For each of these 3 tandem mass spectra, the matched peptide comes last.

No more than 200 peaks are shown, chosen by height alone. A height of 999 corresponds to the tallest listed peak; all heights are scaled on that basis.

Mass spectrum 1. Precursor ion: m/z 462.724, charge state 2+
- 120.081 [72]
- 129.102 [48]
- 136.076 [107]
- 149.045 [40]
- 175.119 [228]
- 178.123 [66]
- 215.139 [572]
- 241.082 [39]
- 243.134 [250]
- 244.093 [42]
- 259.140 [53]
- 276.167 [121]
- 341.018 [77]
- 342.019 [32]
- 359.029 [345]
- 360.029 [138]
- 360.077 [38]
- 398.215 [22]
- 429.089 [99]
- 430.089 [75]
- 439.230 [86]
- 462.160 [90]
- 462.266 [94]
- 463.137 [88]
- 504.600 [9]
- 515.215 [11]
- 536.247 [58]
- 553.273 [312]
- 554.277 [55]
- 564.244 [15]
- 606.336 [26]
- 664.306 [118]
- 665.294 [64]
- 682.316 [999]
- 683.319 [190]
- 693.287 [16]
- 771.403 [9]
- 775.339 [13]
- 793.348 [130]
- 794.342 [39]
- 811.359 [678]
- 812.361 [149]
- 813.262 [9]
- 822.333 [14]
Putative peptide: LEENYTR - very strong
Theoretical neutral mass: 923.4349 Da | Observed mass: 923.433 Da | Specificity: one end was not made by the enzyme
Matched peaks:
136.076	Y immonium
175.119	y1
215.139	a2
243.134	b2
244.093	EN internal
259.140	y2-NH3
276.167	y2
439.230	y3
536.247	y4-NH3
553.273	y4
554.277	y4 isotope
664.306	y5-H2O
665.294	y5-NH3
682.316	y5
683.319	y5 isotope
793.348	y6-H2O
811.359	y6
812.361	y6 isotope

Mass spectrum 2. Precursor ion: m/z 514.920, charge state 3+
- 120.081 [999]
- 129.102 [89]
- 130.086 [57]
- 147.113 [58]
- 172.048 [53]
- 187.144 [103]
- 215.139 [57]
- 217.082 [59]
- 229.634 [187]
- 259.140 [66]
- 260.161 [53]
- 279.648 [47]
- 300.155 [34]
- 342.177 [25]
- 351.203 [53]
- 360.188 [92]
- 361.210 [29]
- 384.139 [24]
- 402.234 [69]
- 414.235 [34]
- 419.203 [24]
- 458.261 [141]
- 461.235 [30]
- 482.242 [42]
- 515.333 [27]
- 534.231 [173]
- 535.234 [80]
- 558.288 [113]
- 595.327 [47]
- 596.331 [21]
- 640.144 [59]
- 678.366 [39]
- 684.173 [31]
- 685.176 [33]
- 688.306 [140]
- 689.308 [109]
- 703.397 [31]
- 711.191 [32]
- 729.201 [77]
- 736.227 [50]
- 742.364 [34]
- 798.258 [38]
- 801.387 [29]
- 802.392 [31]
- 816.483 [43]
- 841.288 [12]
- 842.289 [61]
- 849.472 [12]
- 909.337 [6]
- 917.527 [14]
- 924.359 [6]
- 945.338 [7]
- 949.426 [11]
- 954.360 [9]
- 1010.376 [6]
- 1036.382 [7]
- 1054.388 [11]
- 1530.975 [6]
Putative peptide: RFDDPGLM(+15.99)LMGFK - very strong
Theoretical neutral mass: 1541.7371 Da | Observed mass: 1541.738 Da
Matched peaks:
120.081	F immonium
129.102	y1-H2O
130.086	y1-NH3
147.113	y1
351.203	y3
419.203	b3
482.242	y4
534.231	b4
535.234	b4 isotope
595.327	y5
596.331	y5 isotope
678.366	y6-CH4SO
688.306	b6
689.308	b6 isotope
742.364	y6
801.387	b7

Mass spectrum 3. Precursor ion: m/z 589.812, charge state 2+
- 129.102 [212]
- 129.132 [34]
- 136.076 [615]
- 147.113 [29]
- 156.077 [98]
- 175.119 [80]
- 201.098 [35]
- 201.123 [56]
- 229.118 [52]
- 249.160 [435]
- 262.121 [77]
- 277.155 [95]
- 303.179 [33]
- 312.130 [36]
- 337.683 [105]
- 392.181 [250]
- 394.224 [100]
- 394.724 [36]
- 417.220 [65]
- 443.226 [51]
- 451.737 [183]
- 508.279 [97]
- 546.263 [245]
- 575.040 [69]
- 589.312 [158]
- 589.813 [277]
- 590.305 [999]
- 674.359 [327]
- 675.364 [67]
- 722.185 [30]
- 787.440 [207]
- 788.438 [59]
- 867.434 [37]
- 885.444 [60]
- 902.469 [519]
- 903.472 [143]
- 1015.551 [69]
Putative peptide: YLDLKENQR - very strong
Theoretical neutral mass: 1177.6091 Da | Observed mass: 1177.609 Da | Specificity: one end was not made by the enzyme
Matched peaks:
136.076	Y immonium
175.119	y1
201.123	LD-CO internal
229.118	LD internal
249.160	a2
277.155	b2
303.179	y2
337.683	y5^2+
392.181	b3
394.224	y6^2+
394.724	y6^2+ isotope
417.220	y3
443.226	y7-NH3^2+
451.737	y7^2+
508.279	y8^2+
546.263	y4
589.813	parent^2+
674.359	y5
675.364	y5 isotope
787.440	y6
788.438	y6 isotope
885.444	y7-NH3
902.469	y7
903.472	y7 isotope
1015.551	y8

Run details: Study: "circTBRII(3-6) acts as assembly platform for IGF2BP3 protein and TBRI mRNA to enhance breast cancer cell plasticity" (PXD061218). Species: Homo sapiens. Sample details: strain: MDA-MB-231; material: cell lysate; extract: RNA pull-down with biotinylated antisense probe, on-bead tryptic digest. Cleavage enzyme: trypsin. Instrument = Orbitrap Exploris 480; fragmentation = HCD.